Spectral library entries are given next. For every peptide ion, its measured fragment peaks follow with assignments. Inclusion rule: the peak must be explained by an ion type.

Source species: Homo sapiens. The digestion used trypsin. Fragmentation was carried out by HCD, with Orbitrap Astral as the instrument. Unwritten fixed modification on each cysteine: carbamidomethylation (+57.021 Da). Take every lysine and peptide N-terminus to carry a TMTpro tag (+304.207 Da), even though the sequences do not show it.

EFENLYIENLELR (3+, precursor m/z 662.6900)
120.081: 0.168 "imm(F)" | 136.075: 0.863 "imm(Y)" | 158.093: 0.120 "y1-17" | 175.119: 0.231 "y1" | 200.139: 0.066 "int NL-28" | 228.135: 0.052 "int NL" | 243.133: 0.085 "int IE" | 244.093: 0.095 "int EN"
271.176: 0.062 "y2-17" | 277.118: 0.048 "int FE" | 288.203: 0.267 "y2" | 357.176: 0.130 "int ENL" | 400.219: 0.052 "y3-17" | 417.244: 0.055 "y3" | 434.256: 0.382 "b1" | 469.250: 0.107 "y11^3+"
486.220: 0.050 "int ENLE" | 530.328: 0.073 "y4" | 581.325: 0.333 "b2" | 627.343: 0.059 "y5-17" | 644.372: 0.288 "y5" | 710.368: 0.482 "b3" | 755.408: 0.050 "y6-18" | 773.415: 0.490 "y6"
796.415: 0.134 "a4" | 824.413: 1.000 "b4" | 886.498: 0.603 "y7" | 909.502: 0.085 "a5" | 937.495: 0.301 "b5" | 1049.562: 0.418 "y8" | 1100.556: 0.079 "b6"
Chance of being right: 99%

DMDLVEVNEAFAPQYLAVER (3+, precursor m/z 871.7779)
120.081: 0.144 "imm(F)" | 175.119: 0.248 "y1" | 198.123: 0.058 "int PQ-28" | 201.123: 0.068 "int DL-28" | 214.119: 0.094 "int VN" | 226.082: 0.097 "int NE-18" | 226.118: 0.257 "int PQ" | 229.118: 0.128 "int DL"
244.093: 0.244 "int NE" | 304.161: 0.071 "y2" | 315.130: 0.110 "int NEA" | 325.150: 0.074 "int EVN-18" | 343.161: 0.111 "int EVN" | 389.181: 0.155 "int PQY" | 403.230: 0.069 "y3" | 420.242: 0.111 "b1"
474.269: 0.140 "y4" | 502.267: 0.066 "int PQYL" | 551.285: 0.070 "b2" | 573.303: 0.088 "int PQYLA" | 587.350: 0.088 "y5" | 666.310: 0.741 "b3" | 750.416: 0.134 "y6" | 779.394: 1.000 "b4"
850.469: 0.060 "a5" | 878.465: 0.531 "b5" | 975.527: 0.823 "y8" | 1007.507: 0.577 "b6" | 1046.563: 0.360 "y9" | 1106.574: 0.132 "b7" | 1193.633: 0.313 "y10" | 1264.673: 0.174 "y11"
1393.713: 0.064 "y12" | 1507.756: 0.073 "y13"
Chance of being right: 98%

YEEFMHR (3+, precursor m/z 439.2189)
110.071: 0.296 "imm(H)" | 120.080: 1.000 "imm(F)" | 136.075: 0.311 "imm(Y)" | 156.592: 0.131 "y2^2+" | 158.092: 0.092 "y1-17" | 175.118: 0.628 "y1" | 295.151: 0.094 "y2-17" | 295.646: 0.113 "y4^2+"
305.214: 0.468 "whole tag" | 312.178: 0.588 "y2" | 351.656: 0.106 "y5-17^2+" | 426.191: 0.093 "y3-17" | 443.218: 0.580 "y3" | 468.279: 0.610 "b1" | 569.325: 0.192 "a2" | 590.285: 0.498 "y4"
597.323: 0.243 "b2" | 719.330: 0.150 "y5" | 726.367: 0.371 "b3" | 830.359: 0.112 "y6-18"
Chance of being right: 99%